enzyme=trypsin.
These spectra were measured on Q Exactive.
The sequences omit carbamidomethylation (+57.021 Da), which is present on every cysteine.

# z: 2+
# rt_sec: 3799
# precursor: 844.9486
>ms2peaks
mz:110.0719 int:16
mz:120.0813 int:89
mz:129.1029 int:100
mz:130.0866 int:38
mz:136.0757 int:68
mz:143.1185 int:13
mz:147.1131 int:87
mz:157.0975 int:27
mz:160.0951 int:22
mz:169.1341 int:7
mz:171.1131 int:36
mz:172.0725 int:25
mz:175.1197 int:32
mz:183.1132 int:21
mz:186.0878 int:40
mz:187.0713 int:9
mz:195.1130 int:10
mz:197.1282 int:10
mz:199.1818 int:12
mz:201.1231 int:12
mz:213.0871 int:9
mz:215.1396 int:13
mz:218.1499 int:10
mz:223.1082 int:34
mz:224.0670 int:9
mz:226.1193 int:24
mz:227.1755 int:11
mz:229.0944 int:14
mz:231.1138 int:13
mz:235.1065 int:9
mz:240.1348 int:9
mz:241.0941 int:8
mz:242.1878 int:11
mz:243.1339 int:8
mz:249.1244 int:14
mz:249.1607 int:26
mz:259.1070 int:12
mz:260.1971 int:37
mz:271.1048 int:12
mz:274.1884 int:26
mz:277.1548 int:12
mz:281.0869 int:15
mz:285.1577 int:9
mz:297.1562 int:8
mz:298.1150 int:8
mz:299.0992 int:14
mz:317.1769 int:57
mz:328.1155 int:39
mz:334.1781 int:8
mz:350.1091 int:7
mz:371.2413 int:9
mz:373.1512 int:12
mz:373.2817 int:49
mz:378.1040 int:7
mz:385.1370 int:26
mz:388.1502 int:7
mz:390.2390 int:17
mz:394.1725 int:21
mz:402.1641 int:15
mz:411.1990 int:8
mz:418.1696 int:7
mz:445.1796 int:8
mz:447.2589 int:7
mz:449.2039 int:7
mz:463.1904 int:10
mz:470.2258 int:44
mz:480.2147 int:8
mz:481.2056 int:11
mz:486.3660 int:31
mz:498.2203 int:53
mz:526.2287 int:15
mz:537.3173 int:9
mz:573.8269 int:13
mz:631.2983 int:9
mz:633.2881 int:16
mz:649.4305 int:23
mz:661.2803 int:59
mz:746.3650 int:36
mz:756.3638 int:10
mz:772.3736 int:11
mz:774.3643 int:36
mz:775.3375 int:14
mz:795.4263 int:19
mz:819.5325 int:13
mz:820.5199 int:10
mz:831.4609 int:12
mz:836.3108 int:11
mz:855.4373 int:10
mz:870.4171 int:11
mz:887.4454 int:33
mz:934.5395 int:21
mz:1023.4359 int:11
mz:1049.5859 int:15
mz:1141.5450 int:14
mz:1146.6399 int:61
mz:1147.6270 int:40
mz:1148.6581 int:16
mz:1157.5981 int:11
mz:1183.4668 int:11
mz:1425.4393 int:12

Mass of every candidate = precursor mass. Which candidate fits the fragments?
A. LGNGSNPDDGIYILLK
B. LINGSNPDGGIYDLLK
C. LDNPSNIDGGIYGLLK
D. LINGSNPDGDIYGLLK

LGNGSNPDDGIYILLK (A). How many b and y ions does each candidate match? 11 for A, 4 for B, 3 for C and 4 for D.

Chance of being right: 99%
Annotated peaks:
- 129.1029: y1-H2O+
- 130.0866: y1-NH3+
- 136.0757: imm(Y)
- 143.1185: a2+
- 147.1131: y1+
- 171.1131: b2+
- 229.0944: internal GNG
- 242.1878: y2-H2O+
- 260.1971: y2+
- 285.1577: b3+
- 328.1155: internal PDD
- 334.1781: internal GIY
- 373.2817: y3+
- 385.1370: internal PDDG
- 390.2390: internal IYI
- 411.1990: b5-H2O+
- 447.2589: internal GIYI
- 449.2039: internal DGIY
- 486.3660: y4+
- 498.2203: internal PDDGI
- 526.2287: b6-NH3+
- 573.8269: y10++
- 649.4305: y5+
- 661.2803: internal PDDGIY
- 819.5325: y7+
- 1023.4359: b11-NH3+
- 1049.5859: y9+
- 1146.6399: y10+